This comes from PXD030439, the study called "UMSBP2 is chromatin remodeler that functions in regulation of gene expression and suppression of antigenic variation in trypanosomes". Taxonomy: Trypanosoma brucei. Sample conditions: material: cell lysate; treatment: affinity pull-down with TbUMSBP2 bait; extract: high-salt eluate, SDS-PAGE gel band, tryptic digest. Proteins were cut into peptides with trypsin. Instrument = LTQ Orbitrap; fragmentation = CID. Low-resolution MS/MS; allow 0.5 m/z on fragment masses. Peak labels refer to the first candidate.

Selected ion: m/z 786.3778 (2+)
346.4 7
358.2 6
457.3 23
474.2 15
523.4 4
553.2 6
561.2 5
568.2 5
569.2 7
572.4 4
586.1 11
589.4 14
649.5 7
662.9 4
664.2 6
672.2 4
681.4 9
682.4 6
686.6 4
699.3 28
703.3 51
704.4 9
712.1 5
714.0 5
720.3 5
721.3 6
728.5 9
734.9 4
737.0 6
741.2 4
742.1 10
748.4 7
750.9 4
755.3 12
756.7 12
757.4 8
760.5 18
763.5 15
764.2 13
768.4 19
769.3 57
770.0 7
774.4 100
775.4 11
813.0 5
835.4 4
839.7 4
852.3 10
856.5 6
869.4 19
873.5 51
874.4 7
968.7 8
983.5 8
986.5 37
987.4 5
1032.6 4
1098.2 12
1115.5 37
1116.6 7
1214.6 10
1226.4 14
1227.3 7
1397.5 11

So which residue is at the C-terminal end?
Residue: arginine (R).

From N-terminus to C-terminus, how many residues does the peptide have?
Residues: 14.

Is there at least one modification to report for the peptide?
No reportable modification.

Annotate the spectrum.
y(4) (474.2) | y(5) (589.4) | y(6) (703.3) | y(7) (774.4) | y(8) (873.5) | y(9) (986.5) | y(10) (1115.5) | y(11) (1214.6) | b(3) (358.2) | b(4) (457.3) | b(5) (586.1) | b(6) (699.3) | b(8) (869.4) | b(9) (983.5) | b(13) (1397.5) | b(5)-H2O (568.2) | b(5)-NH3 (569.2) | b(6)-H2O (681.4) | y(6) 13C (704.4) | y(7) 13C (775.4) | y(8) 13C (874.4) | y(9) 13C (987.4) | y(10) 13C (1116.6)

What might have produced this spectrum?
1. NDQVEIVANDQGNR (99%)

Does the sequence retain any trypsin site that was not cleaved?
No, none.